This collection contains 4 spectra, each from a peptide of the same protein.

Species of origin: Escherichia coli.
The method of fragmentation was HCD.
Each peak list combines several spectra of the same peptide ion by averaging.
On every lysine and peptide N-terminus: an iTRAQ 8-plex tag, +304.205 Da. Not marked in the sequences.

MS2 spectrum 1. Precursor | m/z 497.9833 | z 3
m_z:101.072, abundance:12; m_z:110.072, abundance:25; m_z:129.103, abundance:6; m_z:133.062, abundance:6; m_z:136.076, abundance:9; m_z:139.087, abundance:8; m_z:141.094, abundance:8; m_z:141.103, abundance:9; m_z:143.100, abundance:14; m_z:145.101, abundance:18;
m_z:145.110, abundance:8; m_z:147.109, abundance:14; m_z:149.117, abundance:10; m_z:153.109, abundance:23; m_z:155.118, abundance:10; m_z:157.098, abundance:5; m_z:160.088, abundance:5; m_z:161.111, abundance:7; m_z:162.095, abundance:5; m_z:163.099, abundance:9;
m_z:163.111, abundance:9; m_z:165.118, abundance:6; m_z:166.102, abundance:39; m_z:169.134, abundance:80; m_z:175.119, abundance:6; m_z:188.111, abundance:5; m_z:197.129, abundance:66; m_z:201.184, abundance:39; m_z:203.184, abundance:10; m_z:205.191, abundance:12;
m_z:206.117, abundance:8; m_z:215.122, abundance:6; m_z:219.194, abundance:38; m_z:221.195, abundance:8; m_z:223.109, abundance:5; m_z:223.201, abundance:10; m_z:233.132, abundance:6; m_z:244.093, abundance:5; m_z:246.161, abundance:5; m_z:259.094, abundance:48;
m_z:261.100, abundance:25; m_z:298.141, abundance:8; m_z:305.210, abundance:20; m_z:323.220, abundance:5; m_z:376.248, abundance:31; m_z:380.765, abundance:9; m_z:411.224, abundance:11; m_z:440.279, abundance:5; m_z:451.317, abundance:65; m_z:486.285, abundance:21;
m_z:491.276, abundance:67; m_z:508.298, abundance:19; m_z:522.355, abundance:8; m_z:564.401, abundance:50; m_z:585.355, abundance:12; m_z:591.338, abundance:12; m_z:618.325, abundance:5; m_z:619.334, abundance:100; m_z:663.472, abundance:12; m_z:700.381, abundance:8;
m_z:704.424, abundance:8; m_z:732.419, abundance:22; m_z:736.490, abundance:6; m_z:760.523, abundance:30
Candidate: ADQIPVLK - confident
Peak assignments: 101.072 imm Q, 305.210 tag ion, 376.248 b1+, 380.765 y4++, 451.317 y1+, 491.276 b2+, 564.401 y2+, 591.338 a3+, 619.334 b3+, 663.472 y3+, 704.424 a4+, 732.419 b4+, 760.523 y4+

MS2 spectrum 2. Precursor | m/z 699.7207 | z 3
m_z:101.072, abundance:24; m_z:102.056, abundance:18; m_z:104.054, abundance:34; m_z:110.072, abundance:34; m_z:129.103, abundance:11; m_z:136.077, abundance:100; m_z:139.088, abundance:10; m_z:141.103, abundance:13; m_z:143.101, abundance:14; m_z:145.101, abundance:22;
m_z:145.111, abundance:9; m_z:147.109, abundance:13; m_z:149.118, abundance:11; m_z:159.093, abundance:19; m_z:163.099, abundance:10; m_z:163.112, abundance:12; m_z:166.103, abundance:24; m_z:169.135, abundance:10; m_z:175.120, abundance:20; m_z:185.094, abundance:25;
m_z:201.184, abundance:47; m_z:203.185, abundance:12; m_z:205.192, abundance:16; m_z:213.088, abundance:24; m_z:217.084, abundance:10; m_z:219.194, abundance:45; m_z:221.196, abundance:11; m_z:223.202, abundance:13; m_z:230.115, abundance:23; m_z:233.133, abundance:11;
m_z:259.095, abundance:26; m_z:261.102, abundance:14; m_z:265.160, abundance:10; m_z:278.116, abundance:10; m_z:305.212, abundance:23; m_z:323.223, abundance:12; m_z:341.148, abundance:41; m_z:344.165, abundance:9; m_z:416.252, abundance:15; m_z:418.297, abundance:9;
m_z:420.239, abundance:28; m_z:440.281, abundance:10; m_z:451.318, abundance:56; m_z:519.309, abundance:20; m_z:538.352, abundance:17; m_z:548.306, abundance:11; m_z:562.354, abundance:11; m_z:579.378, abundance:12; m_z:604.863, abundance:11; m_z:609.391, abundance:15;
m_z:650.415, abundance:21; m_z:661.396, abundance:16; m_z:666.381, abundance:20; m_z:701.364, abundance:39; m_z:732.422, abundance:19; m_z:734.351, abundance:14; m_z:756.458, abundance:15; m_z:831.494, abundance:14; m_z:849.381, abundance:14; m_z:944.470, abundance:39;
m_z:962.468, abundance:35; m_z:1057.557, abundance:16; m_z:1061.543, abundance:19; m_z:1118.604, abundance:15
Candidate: DVFYDLYNLAQK - confident
Peak assignments: 101.072 imm Q, 136.077 imm Y, 305.212 tag ion, 420.239 b1+, 451.318 y1+, 519.309 b2+, 562.354 y2-NH3+, 579.378 y2+, 650.415 y3+, 666.381 b3+, 944.470 b5+, 1057.557 b6+

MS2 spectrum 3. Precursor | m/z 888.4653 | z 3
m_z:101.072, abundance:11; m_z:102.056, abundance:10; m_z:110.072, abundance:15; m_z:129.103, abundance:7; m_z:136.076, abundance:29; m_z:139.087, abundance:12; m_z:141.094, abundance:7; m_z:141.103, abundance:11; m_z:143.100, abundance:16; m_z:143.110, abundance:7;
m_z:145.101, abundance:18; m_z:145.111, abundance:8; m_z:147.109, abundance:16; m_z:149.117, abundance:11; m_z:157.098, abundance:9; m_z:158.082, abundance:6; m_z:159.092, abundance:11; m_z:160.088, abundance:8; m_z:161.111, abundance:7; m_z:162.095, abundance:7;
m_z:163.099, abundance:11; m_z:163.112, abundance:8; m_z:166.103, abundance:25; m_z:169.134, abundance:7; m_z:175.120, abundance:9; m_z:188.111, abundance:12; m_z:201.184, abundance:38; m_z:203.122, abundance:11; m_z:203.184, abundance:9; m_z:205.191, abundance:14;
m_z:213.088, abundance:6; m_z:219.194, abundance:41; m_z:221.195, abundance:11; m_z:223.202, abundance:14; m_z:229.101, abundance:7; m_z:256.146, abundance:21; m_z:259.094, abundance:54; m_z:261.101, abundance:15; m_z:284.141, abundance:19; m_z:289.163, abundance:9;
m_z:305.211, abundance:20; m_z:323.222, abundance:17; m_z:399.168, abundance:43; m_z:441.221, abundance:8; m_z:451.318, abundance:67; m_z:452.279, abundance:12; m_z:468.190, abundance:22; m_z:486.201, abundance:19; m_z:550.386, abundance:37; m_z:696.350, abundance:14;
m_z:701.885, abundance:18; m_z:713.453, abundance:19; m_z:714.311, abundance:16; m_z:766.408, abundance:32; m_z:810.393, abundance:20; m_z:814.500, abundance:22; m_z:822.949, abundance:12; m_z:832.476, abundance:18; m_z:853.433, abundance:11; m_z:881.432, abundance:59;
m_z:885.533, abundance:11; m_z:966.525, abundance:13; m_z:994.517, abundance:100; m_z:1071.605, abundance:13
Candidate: FEDNALPWDSIDAATYVK - confident
Peak assignments: 102.056 imm E, 136.076 imm Y, 159.092 imm W, 305.211 tag ion, 399.168 PWD internal, 451.318 y1+, 452.279 b1+, 486.201 PWDS internal, 550.386 y2+, 696.350 b3+, 713.453 y3+, 714.311 PWDSID internal, 810.393 b4+, 814.500 y4+, 853.433 a5+, 881.432 b5+, 885.533 y5+, 966.525 a6+, 994.517 b6+, 1071.605 y7+

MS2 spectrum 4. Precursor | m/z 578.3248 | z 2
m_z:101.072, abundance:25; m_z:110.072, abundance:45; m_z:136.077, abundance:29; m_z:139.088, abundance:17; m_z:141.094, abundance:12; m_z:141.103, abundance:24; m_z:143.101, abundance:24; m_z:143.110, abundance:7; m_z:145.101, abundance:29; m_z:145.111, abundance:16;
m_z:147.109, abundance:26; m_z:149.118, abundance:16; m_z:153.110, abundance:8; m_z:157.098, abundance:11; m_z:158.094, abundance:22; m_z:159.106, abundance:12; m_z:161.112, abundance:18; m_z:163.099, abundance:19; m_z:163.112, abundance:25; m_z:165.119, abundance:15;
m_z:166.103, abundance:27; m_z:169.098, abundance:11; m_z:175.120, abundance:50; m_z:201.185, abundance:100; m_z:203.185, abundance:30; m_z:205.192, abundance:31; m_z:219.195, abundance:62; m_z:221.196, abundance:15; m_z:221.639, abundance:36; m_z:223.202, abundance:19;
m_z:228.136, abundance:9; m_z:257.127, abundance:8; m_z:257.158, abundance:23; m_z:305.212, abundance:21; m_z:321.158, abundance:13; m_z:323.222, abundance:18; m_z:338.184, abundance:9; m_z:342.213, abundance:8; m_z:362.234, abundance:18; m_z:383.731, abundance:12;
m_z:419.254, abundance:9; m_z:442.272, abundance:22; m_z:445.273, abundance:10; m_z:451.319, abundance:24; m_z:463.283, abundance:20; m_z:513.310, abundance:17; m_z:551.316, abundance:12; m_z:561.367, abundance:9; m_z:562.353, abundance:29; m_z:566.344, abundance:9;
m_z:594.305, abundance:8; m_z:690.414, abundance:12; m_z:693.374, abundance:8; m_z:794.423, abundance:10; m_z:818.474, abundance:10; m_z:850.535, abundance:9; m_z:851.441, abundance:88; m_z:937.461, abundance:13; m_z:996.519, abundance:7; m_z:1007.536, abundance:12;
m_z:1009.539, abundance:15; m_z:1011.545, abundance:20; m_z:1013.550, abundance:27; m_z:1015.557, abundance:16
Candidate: GTVQQYR - confident
Peak assignments: 101.072 imm Q, 136.077 imm Y, 158.094 y1-NH3+, 175.120 y1+, 305.212 tag ion, 321.158 y2-NH3+, 338.184 y2+, 362.234 b1+, 445.273 b2-H2O+, 463.283 b2+, 562.353 b3+, 594.305 y4+, 690.414 b4+, 693.374 y5+, 794.423 y6+, 818.474 b5+

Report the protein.
Tail-specific protease (prc, P23865).

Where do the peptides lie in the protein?
ADQIPVLK (29-36), DVFYDLYNLAQK (110-121), GTVQQYR (478-484), FEDNALPWDSIDAATYVK (543-560).

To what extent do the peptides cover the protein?
Of the 682 residues in the protein, the peptides cover 45, or 7%.